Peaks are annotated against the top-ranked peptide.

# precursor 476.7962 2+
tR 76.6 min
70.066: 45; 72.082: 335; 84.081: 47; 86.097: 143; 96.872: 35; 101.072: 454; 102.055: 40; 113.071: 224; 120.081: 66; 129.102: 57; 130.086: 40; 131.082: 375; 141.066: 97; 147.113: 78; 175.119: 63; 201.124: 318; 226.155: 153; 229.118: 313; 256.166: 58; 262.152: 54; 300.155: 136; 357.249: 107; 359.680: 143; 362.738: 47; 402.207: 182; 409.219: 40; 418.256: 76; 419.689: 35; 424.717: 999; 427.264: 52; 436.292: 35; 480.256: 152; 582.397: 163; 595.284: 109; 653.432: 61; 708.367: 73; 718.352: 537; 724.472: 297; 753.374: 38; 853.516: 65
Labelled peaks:
147.113	y1
357.249	y3
582.397	y5
653.432	y6
724.472	y7
362.738	y7++
853.516	y8
427.264	y8++
229.118	b2
300.155	b3
129.102	y1-H2O
130.086	y1-NH3
418.256	y8-H2O++
201.124	a2
436.292	int(PKPI)
70.066	imm. P
72.082	imm. V
84.081	imm. K-NH3
86.097	imm. L/I
102.055	imm. E
Possible peptides:
#1 VEAAPKPIK, near certain, 99%
Formula: C44H77N11O12
Calculated mass: 951.5753 Da
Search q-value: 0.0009
Measured neutral mass: 951.578 Da
Cleavage: one end was not made by the enzyme
Order not shown by the fragments: P5-K6, P7-I8

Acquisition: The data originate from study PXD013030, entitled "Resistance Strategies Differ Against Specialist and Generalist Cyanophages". Experimental condition: organism: Synechococcus; treatment: cyanophage infection. Protein cleavage by trypsin. MS instrument: Q Exactive | fragmentation: HCD.